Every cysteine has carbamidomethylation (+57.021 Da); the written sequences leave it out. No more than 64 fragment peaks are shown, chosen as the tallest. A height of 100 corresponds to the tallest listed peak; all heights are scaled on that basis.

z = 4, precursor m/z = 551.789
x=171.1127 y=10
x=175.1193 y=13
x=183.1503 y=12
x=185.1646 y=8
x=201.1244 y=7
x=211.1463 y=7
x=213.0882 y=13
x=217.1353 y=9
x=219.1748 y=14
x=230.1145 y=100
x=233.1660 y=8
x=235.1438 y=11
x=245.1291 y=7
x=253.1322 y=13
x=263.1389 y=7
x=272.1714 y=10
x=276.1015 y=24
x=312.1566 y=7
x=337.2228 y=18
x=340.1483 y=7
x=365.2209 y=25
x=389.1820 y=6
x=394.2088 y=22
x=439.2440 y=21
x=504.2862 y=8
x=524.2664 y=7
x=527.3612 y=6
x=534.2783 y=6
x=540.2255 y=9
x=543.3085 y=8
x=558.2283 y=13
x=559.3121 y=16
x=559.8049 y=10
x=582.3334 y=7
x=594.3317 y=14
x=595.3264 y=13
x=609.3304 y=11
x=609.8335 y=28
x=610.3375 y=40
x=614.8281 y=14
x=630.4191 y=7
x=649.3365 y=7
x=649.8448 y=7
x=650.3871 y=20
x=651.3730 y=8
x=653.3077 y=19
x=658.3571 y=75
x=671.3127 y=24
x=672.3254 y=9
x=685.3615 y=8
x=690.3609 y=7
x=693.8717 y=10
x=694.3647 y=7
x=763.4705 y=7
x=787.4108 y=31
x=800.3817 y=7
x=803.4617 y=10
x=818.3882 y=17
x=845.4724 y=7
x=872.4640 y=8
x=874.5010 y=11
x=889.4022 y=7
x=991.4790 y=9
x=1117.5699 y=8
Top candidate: DGHFTLFAPTNEAFEK(+14.02)LPR (85%) / none of these (15%)
Chemical formula: C102H150N26O29
Calculated mass: 2203.1062 Da
Intensity explained: 38%
Bond coverage: 11 of 18
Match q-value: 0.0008
Protein match: Periostin (POSTN, Q15063)
Location: 266-284
Observed mass: 2203.127 Da
Stretches of unproven order: D1-T5, N11-E12, F14-E15, K16-L17
Peaks accounted for: y11(2+) at 658.3571 | y10(2+) 13C at 610.3375 | y10(2+) at 609.8335 | b6 at 671.3127 | y11(3+) at 439.2440 | b6-H2O at 653.3077 | b7 at 818.3882 | y9(2+) at 559.3121 | y1 at 175.1193 | b5 at 558.2283 | y7 at 874.5010 | y12(2+) at 693.8717 | y2 at 272.1714 | y6 at 803.4617 | b5-H2O at 540.2255 | y12-NH3(2+) at 685.3615 | y11-NH3(2+) at 649.8448 | y11-H2O(2+) at 649.3365 | b7-H2O at 800.3817 | y4 at 527.3612

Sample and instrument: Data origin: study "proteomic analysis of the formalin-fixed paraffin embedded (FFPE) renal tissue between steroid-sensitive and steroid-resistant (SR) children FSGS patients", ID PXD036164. Sample organism: Homo sapiens. Experimental condition: material: kidney biopsy, formalin-fixed paraffin-embedded; clinical group: focal segmental glomerulosclerosis (children). The proteins underwent trypsin digestion. The spectra come from Q Exactive HF, and fragmentation was by HCD.